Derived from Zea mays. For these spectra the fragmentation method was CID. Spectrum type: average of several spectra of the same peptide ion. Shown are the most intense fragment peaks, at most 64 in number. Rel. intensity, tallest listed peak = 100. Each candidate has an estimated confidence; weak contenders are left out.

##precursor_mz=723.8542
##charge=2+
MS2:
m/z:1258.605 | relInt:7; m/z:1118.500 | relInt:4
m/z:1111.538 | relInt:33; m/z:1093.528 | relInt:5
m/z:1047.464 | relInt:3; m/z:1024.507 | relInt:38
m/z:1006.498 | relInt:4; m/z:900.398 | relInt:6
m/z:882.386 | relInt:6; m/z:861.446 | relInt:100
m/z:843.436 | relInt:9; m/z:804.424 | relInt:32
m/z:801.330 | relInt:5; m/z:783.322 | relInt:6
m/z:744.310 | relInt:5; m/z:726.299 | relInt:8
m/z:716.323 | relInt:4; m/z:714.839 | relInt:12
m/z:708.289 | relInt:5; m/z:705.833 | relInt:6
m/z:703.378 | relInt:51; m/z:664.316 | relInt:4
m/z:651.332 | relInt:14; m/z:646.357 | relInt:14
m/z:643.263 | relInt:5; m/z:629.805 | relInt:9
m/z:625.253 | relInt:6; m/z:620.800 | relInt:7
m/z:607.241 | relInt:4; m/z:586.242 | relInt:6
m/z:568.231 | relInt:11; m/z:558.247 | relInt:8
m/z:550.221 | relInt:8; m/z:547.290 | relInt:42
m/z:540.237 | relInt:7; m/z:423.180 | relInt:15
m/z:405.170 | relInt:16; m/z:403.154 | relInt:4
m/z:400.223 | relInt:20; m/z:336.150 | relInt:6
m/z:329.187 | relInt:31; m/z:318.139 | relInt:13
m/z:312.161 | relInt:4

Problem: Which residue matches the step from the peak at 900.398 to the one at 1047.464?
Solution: The match is phenylalanine (F): gap 147.066, residue mass 147.068.

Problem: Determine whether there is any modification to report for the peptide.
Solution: None to report.

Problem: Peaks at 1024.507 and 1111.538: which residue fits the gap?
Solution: They sit 87.031 apart, and that matches serine (S) (residue mass 87.032).

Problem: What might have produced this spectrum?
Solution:
1. TSFSYGTGVFAPGR (0.99)

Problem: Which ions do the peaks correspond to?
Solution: 329.187 (y3); 400.223 (y4); 547.290 (y5); 646.357 (y6); 703.378 (y7); 804.424 (y8); 861.446 (y9); 1024.507 (y10); 1111.538 (y11); 1258.605 (y12); 629.805 (y12 2+); 336.150 (b3); 423.180 (b4); 586.242 (b5); 643.263 (b6); 744.310 (b7); 801.330 (b8); 900.398 (b9); 1047.464 (b10); 1118.500 (b11); 312.161 (y3-NH3); 843.436 (y9-H2O); 1006.498 (y10-H2O); 1093.528 (y11-H2O); 620.800 (y12-H2O 2+); 664.316 (y13-H2O 2+); 318.139 (b3-H2O); 405.170 (b4-H2O); 568.231 (b5-H2O); 625.253 (b6-H2O); 726.299 (b7-H2O); 783.322 (b8-H2O); 882.386 (b9-H2O); 558.247 (a5); 716.323 (a7); 714.839 (precursor-H2O 2+)